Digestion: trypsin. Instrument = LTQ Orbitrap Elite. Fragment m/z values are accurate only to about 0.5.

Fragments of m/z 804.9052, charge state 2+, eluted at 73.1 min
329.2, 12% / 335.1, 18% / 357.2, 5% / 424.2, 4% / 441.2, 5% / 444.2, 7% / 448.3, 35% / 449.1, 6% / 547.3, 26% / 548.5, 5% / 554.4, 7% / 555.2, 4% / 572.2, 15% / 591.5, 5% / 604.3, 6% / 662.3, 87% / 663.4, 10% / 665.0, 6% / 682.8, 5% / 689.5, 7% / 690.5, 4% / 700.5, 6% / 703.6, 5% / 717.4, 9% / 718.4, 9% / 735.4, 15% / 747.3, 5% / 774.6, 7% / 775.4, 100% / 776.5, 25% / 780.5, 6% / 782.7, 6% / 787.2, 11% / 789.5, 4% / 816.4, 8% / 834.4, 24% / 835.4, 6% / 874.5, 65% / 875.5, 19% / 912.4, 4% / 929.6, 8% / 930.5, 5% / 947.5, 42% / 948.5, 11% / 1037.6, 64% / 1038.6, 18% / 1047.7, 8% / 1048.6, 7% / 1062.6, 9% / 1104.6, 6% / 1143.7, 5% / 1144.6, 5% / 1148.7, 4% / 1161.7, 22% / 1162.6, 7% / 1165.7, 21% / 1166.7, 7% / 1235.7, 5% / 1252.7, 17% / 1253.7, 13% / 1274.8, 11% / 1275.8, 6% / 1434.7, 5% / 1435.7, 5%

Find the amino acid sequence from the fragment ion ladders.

The 2+ precursor at m/z 804.9052 corresponds to a neutral mass of 1607.796 Da.

y series read C-terminus first; origin at water plus a proton (19.018):
y2 335.1: +316.1 = a gap, perhaps C(+57.02) + R
y3 448.3: +113.2 = L/I
y4 547.3: +99.0 = V
y5 662.3: +115.0 = D
y6 775.4: +113.1 = L/I
y7 874.5: +99.1 = V
y8 1037.6: +163.1 = Y
y9 1165.7: +128.1 = K/Q
y10 1252.7: +87.0 = S
From the last y ion to the whole peptide (MH+): 356.1 = an unread stretch

b series, reading in from the N-terminus, initial value a proton (1.007):
b 357.2: +356.2 = an unread stretch
b 444.2: +87.0 = S
b 572.2: +128.0 = K/Q
b 735.4: +163.2 = Y
b 834.4: +99.0 = V
b 947.5: +113.1 = L/I
b 1062.6: +115.1 = D
b 1161.7: +99.1 = V
b 1274.8: +113.1 = L/I
b 1434.7: +159.9 = C(+57.02)
Delta mass, final b ion to full peptide (MH+ minus water): 156.1 = R

Result: [gap 356.2]S(K/Q)YVLDVLC[Carbamidomethyl]R, incomplete where a mass is shown. Mass does not tell L from I, so L stands for either.

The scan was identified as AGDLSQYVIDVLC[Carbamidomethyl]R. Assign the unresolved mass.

356.2 Da is AGDL, whose residues add up to 356.170.
The peptide's calculated mass is 1607.798 Da.

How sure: 0.99
Matched peaks:
335.1 → y2
448.3 → y3
547.3 → y4
662.3 → y5
775.4 → y6
874.5 → y7
1037.6 → y8
1165.7 → y9
1252.7 → y10
357.2 → b4
444.2 → b5
572.2 → b6
735.4 → b7
834.4 → b8
947.5 → b9
1062.6 → b10
1161.7 → b11
1274.8 → b12
1434.7 → b13
1148.7 → y9-NH3
1235.7 → y10-NH3
554.4 → b6-H2O
717.4 → b7-H2O
816.4 → b8-H2O
929.6 → b9-H2O
1143.7 → b11-H2O
1144.6 → b11-NH3
329.2 → a4
449.1 → y3 13C
663.4 → y5 13C
776.5 → y6 13C
835.4 → b8 13C
875.5 → y7 13C
948.5 → b9 13C
1038.6 → y8 13C
1162.6 → b11 13C
1166.7 → y9 13C
1253.7 → y10 13C
1275.8 → b12 13C
1435.7 → b13 13C